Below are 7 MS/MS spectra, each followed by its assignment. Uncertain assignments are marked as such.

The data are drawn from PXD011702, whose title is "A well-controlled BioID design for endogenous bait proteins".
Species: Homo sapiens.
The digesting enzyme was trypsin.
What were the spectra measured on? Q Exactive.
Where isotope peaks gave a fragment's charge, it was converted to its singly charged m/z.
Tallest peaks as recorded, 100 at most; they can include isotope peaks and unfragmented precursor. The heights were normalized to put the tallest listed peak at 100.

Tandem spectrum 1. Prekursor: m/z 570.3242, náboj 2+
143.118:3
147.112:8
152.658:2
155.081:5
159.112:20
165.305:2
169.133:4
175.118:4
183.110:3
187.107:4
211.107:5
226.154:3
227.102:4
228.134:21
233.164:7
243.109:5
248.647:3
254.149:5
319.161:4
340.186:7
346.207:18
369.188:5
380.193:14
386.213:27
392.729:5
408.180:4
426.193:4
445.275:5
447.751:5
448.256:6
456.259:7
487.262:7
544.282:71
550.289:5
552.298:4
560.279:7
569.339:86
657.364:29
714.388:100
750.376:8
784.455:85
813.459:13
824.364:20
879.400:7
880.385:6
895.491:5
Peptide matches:
1. LNQPELVAQK - 80%
2. anything else - 20%
Fragment ions:
m/z 784.455: y7
m/z 228.134: b2
m/z 346.207: y3
m/z 147.112: y1
m/z 340.186: int PEL
m/z 447.751: y8-H2O 2+
m/z 445.275: y4
m/z 392.729: y7 2+
m/z 895.491: y8-NH3
m/z 211.107: b2-NH3

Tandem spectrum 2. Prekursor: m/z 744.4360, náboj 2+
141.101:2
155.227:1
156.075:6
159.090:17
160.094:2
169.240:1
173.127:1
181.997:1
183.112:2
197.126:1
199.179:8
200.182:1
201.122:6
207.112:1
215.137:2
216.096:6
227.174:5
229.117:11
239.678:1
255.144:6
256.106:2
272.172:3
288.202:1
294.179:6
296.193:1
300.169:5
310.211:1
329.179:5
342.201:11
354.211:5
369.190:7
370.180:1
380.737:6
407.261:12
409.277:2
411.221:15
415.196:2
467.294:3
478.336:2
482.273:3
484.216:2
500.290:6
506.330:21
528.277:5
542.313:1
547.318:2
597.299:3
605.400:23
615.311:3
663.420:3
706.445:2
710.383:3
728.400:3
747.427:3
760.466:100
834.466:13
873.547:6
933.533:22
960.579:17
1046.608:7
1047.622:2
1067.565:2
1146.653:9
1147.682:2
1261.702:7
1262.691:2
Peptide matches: not identified

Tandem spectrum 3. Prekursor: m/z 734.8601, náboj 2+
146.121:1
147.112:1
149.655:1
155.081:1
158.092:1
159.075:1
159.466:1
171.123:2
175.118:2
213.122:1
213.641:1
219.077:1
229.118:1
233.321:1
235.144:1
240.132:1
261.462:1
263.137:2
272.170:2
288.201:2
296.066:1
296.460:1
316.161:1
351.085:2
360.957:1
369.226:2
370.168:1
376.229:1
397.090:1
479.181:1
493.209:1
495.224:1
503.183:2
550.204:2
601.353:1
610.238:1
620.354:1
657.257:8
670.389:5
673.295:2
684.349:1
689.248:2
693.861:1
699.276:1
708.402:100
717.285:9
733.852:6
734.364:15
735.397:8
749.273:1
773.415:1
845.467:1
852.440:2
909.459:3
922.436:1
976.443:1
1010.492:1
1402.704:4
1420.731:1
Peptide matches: no reliable match

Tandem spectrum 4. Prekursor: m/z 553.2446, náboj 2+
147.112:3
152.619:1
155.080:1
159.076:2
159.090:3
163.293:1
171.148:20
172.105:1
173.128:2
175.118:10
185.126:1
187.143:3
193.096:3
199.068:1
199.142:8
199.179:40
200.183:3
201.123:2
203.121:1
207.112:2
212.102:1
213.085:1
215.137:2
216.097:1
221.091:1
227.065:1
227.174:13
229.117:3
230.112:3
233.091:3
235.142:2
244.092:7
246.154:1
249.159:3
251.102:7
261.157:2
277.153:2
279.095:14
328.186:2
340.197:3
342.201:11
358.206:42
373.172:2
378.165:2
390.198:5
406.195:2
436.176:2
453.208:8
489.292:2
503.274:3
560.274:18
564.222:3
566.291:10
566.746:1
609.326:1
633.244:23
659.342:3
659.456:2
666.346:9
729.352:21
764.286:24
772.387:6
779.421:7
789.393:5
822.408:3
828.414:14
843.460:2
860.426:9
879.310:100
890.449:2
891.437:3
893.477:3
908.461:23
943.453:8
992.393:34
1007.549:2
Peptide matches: none found

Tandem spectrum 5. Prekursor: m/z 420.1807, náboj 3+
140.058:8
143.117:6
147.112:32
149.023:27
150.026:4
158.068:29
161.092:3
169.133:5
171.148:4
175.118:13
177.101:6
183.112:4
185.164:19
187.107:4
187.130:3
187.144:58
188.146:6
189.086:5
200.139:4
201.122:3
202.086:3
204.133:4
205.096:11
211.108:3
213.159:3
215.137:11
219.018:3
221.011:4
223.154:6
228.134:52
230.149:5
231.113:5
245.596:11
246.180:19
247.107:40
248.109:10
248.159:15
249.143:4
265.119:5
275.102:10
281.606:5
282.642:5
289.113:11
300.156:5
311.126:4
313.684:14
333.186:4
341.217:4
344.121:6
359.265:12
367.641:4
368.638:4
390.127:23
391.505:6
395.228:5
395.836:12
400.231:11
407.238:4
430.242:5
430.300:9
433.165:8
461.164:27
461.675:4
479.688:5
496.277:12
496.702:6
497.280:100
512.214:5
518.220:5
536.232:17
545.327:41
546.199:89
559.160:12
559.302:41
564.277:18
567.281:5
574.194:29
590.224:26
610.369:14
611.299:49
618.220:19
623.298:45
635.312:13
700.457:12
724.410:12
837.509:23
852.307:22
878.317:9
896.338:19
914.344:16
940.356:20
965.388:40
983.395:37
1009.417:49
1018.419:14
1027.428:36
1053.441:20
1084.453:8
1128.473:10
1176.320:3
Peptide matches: unknown

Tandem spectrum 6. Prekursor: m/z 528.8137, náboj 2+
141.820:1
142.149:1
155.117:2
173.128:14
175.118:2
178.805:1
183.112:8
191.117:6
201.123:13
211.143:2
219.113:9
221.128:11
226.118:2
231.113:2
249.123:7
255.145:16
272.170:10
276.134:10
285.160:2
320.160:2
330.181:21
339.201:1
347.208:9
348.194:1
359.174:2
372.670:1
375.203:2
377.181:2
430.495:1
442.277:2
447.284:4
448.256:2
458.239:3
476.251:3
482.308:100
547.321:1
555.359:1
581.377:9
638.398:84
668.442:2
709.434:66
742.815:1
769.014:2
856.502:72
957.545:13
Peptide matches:
1. M(+15.99)KLSVLPPR - 40%
2. anything else - 60%
Fragment ions:
m/z 482.308: y4
m/z 255.145: y2-NH3
m/z 276.134: b2
m/z 272.170: y2
m/z 581.377: y5
m/z 458.239: b4-H2O
m/z 476.251: b4
m/z 448.256: a4
m/z 175.118: y1

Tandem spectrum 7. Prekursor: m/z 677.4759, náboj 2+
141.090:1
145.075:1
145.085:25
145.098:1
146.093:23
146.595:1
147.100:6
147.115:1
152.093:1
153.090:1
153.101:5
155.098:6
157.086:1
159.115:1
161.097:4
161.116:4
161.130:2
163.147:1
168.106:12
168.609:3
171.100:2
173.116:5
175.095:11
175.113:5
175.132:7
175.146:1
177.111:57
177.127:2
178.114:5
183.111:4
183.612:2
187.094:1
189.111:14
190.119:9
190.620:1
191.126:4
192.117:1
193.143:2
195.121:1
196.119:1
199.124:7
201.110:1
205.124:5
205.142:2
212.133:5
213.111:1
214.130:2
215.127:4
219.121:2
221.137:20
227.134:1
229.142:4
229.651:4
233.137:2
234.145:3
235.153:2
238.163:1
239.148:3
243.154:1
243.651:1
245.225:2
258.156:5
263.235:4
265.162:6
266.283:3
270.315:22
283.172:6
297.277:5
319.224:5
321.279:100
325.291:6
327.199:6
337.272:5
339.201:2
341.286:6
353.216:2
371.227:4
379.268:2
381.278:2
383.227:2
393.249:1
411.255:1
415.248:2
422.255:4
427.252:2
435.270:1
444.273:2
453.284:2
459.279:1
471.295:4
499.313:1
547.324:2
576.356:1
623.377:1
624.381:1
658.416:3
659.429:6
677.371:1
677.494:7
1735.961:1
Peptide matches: no peptide assigned